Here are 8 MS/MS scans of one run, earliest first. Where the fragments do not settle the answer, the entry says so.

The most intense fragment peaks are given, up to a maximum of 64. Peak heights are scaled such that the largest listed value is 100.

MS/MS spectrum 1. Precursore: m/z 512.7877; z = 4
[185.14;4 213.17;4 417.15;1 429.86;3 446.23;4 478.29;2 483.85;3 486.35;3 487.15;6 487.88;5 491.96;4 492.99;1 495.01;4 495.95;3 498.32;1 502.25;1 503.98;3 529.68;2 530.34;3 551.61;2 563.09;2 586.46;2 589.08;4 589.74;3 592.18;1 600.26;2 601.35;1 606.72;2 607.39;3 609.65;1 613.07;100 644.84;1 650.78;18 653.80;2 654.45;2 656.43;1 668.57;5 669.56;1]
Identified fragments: {"586.46": "y10^2+", "650.78": "y17^3+", "213.17": "b2", "185.14": "a2", "613.07": "y16^3+ or y11-H2O^2+"}
Hits:
  VLALH(cam)TNALAELRDDALR 20%
  (cam)-VLALHTNALAELRDDALR 15%

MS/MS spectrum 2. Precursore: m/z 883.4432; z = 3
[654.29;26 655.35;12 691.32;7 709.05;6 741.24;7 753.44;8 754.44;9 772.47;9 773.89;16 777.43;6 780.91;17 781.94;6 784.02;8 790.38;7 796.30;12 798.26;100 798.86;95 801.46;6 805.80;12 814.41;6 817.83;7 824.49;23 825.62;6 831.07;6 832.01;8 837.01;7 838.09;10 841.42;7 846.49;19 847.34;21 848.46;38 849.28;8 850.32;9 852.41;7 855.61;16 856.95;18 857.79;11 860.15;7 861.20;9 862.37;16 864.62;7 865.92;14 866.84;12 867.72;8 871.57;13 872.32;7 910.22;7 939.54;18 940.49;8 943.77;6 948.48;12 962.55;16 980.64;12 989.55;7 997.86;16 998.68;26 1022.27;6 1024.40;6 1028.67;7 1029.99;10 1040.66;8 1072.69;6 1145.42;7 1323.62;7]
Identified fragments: {"654.29": "y6", "753.44": "y7", "939.54": "y9", "1040.66": "y10", "838.09": "y16^2+", "772.47": "b6", "855.61": "b15^2+", "948.48": "b17^2+", "997.86": "b18^2+", "864.62": "y8-H2O", "841.42": "b7-H2O", "846.49": "b15-H2O^2+", "754.44": "b13^2+ or b6-H2O", "655.35": "y6 M+1", "940.49": "y9 M+1"}
Hits:
  (cam)-TFSHELSDFGLESTTGEVPVVAIR 25%
  TFSH(cam)ELSDFGLESTTGEVPVVAIR 10%

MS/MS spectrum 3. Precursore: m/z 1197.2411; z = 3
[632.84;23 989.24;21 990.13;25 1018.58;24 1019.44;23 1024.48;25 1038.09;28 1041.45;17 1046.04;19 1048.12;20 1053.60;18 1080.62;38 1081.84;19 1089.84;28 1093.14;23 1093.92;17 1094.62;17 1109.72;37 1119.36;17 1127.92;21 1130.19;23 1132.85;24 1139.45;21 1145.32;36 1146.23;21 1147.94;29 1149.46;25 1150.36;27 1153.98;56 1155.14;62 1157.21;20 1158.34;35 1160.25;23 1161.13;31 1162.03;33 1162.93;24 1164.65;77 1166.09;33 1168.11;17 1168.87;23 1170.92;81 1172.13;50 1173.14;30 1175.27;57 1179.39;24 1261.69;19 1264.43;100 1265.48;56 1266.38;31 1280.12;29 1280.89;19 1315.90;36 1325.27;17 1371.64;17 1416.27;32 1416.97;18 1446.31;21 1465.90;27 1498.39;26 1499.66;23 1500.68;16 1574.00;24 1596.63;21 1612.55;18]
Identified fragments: {"1264.43": "y11", "632.84": "y11^2+", "1024.48": "y18^2+", "1109.72": "y20^2+", "1145.32": "y21^2+", "1280.12": "y24^2+", "1315.90": "y25^2+", "1371.64": "b15", "1046.04": "b22^2+", "1089.84": "b23^2+", "1149.46": "y10-H2O", "1080.62": "b23-H2O^2+ or y19^2+", "1265.48": "y11 M+1"}
Hits:
  VTAGDSEVEAAAQAAGIHDAILSFPEGYETQVGER selected as M+1 85%
Calculated monoisotopic mass: 3587.7016 Da

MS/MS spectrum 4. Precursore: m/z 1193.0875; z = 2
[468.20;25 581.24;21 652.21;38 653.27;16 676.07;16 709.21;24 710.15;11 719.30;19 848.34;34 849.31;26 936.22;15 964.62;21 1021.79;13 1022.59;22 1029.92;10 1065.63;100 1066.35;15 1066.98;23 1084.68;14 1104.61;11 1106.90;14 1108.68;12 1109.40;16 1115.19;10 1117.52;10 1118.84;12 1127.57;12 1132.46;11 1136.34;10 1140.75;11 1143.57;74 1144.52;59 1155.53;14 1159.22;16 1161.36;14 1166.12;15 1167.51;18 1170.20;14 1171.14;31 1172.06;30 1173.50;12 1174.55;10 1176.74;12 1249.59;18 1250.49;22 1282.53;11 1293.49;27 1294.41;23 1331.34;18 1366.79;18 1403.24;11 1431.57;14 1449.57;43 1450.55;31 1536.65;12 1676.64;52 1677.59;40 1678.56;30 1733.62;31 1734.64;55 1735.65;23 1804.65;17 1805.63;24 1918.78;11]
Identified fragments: {"676.07": "y6", "936.22": "y8", "1676.64": "y15", "1733.62": "y16", "1804.65": "y17", "468.20": "b4", "581.24": "b5", "652.21": "b6", "709.21": "b7", "1132.46": "b11", "1449.57": "b14", "1431.57": "b14-H2O", "653.27": "b6 M+1", "710.15": "b7 M+1", "1450.55": "b14 M+1", "1677.59": "y15 M+1"}
Hits:
  (cam)-IPEALAGPPNDFGLFLSDDDPK 35%

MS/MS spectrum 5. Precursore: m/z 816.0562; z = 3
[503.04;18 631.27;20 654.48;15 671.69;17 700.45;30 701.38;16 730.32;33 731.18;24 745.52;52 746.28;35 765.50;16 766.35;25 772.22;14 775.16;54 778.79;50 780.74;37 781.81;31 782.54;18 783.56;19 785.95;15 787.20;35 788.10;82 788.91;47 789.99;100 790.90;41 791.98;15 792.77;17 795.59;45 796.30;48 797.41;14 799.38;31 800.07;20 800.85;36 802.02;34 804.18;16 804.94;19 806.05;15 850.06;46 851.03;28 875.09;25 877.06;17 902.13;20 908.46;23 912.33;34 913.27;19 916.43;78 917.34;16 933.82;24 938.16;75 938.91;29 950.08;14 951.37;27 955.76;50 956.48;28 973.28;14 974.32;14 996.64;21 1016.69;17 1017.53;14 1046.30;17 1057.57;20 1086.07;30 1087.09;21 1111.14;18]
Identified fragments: none made
Hits: unidentified

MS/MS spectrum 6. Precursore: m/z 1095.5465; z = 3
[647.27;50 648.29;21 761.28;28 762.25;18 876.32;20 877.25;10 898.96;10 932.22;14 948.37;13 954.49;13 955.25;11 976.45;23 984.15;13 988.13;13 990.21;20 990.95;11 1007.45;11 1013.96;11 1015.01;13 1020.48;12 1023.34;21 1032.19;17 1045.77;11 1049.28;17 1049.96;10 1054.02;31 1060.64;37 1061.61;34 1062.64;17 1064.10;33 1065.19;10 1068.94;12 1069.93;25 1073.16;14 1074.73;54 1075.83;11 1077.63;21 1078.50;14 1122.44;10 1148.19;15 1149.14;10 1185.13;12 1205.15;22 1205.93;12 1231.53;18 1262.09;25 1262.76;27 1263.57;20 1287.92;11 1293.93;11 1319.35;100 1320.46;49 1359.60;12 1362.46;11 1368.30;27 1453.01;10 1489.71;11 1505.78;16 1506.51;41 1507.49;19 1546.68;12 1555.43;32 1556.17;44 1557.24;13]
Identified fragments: {"647.27": "y5", "761.28": "y6", "876.32": "y7", "954.49": "b18^2+", "1148.19": "b21^2+", "1262.09": "b23^2+", "1319.35": "b24^2+", "1505.78": "b27^2+", "1555.43": "b28^2+", "648.29": "y5 M+1", "762.25": "y6 M+1", "877.25": "y7 M+1"}
Hits:
  NEANDPALKDELLAEANVMQQLDNPYIVR selected as M+1 25%
  NEANDPALKDELLAEANVMQQLDNPYIVR(cit) 10%

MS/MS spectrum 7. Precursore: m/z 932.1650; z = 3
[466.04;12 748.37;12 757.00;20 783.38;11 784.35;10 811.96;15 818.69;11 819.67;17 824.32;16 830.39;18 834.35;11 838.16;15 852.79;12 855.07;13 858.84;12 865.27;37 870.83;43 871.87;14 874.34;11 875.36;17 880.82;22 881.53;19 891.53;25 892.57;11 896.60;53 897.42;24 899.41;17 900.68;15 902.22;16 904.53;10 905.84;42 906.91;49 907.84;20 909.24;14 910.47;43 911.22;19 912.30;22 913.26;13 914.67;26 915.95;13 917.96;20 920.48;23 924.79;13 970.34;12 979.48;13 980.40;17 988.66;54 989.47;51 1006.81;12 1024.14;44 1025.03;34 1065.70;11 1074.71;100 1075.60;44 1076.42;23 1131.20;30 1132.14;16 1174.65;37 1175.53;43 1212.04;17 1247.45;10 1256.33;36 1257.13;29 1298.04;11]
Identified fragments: {"830.39": "y13^2+", "924.79": "y15^2+", "988.66": "y16^2+", "1024.14": "y17^2+", "1074.71": "y18^2+", "1131.20": "y19^2+", "1174.65": "y20^2+", "1256.33": "y21^2+", "870.83": "y22^3+", "748.37": "b7"}
Hits:
  ALVYSITAQSTFNDLQDLREQILR 90%
Calculated monoisotopic mass: 2793.4661 Da; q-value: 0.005

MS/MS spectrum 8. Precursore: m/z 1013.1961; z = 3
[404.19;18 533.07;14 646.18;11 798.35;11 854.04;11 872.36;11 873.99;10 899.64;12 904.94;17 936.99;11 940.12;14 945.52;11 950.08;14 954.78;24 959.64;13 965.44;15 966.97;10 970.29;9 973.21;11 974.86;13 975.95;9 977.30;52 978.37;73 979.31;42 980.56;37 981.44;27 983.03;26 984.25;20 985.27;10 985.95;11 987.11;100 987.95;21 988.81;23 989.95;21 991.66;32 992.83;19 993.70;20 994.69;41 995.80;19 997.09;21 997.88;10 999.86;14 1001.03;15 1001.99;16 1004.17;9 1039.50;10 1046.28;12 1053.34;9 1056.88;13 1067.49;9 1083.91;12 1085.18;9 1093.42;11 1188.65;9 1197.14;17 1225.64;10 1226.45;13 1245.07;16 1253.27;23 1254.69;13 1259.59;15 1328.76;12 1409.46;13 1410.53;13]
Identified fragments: {"404.19": "y3", "533.07": "y4", "646.18": "y5", "978.37": "y16^2+", "798.35": "b14^2+", "1253.27": "b22^2+"}
Hits:
  (cam)-VILQAANSDIQQAWVQDINQVLETQR 35%
  DTVVKTMLVEAEGIEKEATQSFLIC(cam)PK selected as M+1 5%

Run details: Digestion was done with trypsin. Method used for fragmentation: CID. Fragment tolerance: 0.5 m/z.